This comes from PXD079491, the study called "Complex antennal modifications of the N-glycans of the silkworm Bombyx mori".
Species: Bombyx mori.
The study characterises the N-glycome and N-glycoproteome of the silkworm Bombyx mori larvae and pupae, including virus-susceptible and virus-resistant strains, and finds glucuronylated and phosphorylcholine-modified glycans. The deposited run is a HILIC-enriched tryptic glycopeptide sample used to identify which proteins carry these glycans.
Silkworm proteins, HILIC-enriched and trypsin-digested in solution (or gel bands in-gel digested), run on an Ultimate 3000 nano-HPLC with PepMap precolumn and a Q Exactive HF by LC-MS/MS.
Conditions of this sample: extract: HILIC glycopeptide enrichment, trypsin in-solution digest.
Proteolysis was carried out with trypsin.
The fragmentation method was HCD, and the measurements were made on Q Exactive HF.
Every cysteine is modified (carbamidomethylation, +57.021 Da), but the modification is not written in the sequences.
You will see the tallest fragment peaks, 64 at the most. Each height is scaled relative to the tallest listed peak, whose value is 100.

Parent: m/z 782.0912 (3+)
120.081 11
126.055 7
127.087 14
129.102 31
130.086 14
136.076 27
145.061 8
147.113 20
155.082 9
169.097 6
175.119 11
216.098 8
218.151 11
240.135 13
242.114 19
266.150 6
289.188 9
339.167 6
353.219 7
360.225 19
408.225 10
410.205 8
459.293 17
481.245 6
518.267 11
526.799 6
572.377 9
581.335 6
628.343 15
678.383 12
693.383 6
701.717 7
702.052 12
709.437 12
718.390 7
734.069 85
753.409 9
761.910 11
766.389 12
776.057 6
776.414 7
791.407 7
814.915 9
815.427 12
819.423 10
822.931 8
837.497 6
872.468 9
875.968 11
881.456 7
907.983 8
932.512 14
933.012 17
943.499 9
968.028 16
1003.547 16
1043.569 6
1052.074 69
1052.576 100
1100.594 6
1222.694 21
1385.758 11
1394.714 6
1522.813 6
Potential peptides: {"SGPPAALLDHYGISQQHIVAAAK": 0.99}
Modifications: none; Molecular formula: C105H166N30O31; Calculated monoisotopic mass: 2343.2335 Da; Precursor mass error: +7.8 ppm; Matched intensity: 80%; Backbone bonds with an ion: 19 of 22; Species: Bombyx mori; Order not fixed by the main ion series: S1-G2, G12-I13, S14-Q15
Fragment matches: 127.087 is GP-CO internal; 129.102 is y1-H2O; 130.086 is y1-NH3; 136.076 is imm. Y; 145.061 is b2; 147.113 is y1; 155.082 is GP internal; 169.097 is PA internal; 216.098 is SQ internal; 218.151 is y2; 240.135 is PAA internal; 242.114 is b3; 266.150 is PPA internal; 289.188 is y3; 339.167 is b4; 353.219 is PAAL internal; 360.225 is y4; 410.205 is b5; 459.293 is y5; 481.245 is b6; 526.799 is y10 2+; 572.377 is y6; 581.335 is PAALLD internal; 693.383 is y13 2+; 701.717 is y20 3+; 702.052 is y20 3+ iso1; 709.437 is y7; 734.069 is y21 3+; 761.910 is y14 2+; 776.414 is precursor-NH3 3+; 819.423 is y15 2+; 837.497 is y8; 875.968 is y16 2+; 932.512 is y17 2+; 933.012 is y17 2+ iso1; 968.028 is y18 2+; 1003.547 is y19 2+; 1043.569 is y20-NH3 2+; 1052.074 is y20 2+; 1052.576 is y20 2+ iso1; 1100.594 is y21 2+; 1222.694 is y12; 1385.758 is y13; 1522.813 is y14